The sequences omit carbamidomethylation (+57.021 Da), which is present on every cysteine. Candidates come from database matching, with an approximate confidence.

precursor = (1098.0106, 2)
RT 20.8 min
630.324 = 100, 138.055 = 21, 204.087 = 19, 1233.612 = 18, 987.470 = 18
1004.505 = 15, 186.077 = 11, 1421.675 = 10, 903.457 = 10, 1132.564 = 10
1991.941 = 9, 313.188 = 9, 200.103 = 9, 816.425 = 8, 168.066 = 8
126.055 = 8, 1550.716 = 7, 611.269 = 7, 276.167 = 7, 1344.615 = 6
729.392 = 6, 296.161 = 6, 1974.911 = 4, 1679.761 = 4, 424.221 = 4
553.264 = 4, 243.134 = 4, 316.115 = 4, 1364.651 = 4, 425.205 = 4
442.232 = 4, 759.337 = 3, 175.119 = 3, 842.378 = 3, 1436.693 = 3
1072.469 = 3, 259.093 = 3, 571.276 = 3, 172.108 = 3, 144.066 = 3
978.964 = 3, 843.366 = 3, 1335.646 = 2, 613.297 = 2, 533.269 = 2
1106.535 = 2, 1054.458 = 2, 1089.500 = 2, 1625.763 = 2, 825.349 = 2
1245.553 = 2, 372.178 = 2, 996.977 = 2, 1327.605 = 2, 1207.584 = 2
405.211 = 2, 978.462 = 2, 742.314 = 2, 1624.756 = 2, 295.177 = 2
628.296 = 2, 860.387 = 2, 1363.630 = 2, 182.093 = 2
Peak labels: 175.119 = y1 +R | 276.167 = y2 +T | 405.211 = y3 +E | 533.269 = y4 +Q | 630.324 = y5 +P | 729.392 = y6 +V | 816.425 = y7 +S | 903.457 = y8 +S | 1004.505 = y9 +T | 1132.564 = y10 +Q | 1233.612 = y11 +T | 1364.651 = y12 +M | 1421.675 = y13 +G | 1550.716 = y14 +E | 1679.761 = y15 +E | 200.103 = b2 +QA | 313.188 = b3 +L | 442.232 = b4 +E | 571.276 = b5 +E | 628.296 = b6 +G | 759.337 = b7 +M | 860.387 = b8 +T | 1089.500 = b10 +QT | 613.297 = y5-NH3 | 182.093 = b2-H2O | 295.177 = b3-H2O | 296.161 = b3-NH3 | 424.221 = b4-H2O | 425.205 = b4-NH3 | 553.264 = b5-H2O | 611.269 = b6-NH3 | 742.314 = b7-NH3 | 842.378 = b8-H2O | 843.366 = b8-NH3 | 1072.469 = b10-NH3 | 1245.553 = b12-H2O | 1344.615 = b13-H2O | 172.108 = a2 | 138.055 = oxonium HexNAc fragment | 144.066 = oxonium HexNAc fragment | 168.066 = oxonium HexNAc-2H2O | 186.077 = oxonium HexNAc-H2O | 204.087 = oxonium HexNAc | 1991.941 = Y0 | 243.134 = internal LE | 259.093 = internal EE | 316.115 = internal EEG | 372.178 = internal LEE
Sequence: QALEEGMTQTSSVPQETR plus O-linked sugar of composition HexNAc1 (+203.079 Da), site not determined (90%)

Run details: Sample source (organism): Homo sapiens. The study asks how SETD5 drives stemness of colorectal cancer cells and whether it mediates OGT-catalyzed O-GlcNAcylation of RNA polymerase II. For mass spectrometry, Flag-tagged SETD5 was expressed in HEK293T cells together with OGT under OGA inhibitor (Thiamet-G) treatment, immunoprecipitated, and gel-digested to map its O-GlcNAcylation sites. Sample conditions: strain: HEK293T; material: cells, anti-FLAG immunoprecipitate (SETD5 gel band); genotype: Flag-SETD5 and OGT overexpression; treatment: Thiamet-G (OGA inhibitor); extract: anti-FLAG immunoprecipitation, in-gel tryptic digest. The protease used was trypsin. The measurements used Orbitrap Fusion Lumos as the mass spectrometer and HCD for fragmentation.